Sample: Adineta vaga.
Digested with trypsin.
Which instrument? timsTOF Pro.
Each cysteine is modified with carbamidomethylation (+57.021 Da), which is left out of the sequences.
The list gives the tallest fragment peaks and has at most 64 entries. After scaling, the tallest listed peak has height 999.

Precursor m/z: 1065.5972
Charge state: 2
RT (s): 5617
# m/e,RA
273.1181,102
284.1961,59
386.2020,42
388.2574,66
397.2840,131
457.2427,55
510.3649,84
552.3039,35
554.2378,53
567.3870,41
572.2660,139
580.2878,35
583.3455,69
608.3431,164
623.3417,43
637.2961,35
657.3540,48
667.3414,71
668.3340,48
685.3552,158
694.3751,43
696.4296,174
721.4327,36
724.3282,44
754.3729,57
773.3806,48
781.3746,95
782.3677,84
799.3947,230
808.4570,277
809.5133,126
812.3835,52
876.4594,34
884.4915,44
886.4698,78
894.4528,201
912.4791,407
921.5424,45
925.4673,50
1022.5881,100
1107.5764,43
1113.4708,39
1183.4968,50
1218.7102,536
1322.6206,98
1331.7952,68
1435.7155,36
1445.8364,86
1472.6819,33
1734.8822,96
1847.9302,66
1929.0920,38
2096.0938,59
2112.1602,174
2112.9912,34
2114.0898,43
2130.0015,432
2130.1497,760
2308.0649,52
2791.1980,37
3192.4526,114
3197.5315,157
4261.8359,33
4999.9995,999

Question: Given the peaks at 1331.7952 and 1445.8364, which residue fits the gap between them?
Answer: A difference of 114.0412 is observed; it matches asparagine (N), residue mass 114.0429.

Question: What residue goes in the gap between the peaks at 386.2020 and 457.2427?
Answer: Gap of 71.0407 observed, consistent with residue mass 71.0371 for alanine (A).

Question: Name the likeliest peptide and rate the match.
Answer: SNALADLNLPVTISIGYLQK (very strong)

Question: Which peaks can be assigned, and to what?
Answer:
ion	m/z
y11	1218.7102
b9	912.4791
y7	808.4570
b8	799.3947
b9-H2O	894.4528
y5	608.3431
b7	685.3552
b6	572.2660
b3	273.1181
y9	1022.5881
b8-H2O	781.3746
y13	1445.8364
b8-NH3	782.3677
b7-H2O	667.3414
y12	1331.7952
y3	388.2574
b5	457.2427
a7	657.3540
b7-NH3	668.3340
y8	921.5424
b4	386.2020
y18	1929.0920
y6	721.4327

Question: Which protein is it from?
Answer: Vacuolar protein sorting-associated protein 13 (EDS130_LOCUS27666, A0A814ZRM5, Adineta ricciae), residues 45 to 64; it is shared, with other genes numbering 30.

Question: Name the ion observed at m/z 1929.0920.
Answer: Peak at m/z 1929.0920, assigned y18: the last 18 residues (ALADLNLPVTISIGYLQK), charge 1+.

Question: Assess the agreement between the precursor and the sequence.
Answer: The deviation from the calculated m/z of 1065.5939 is +3.1 ppm.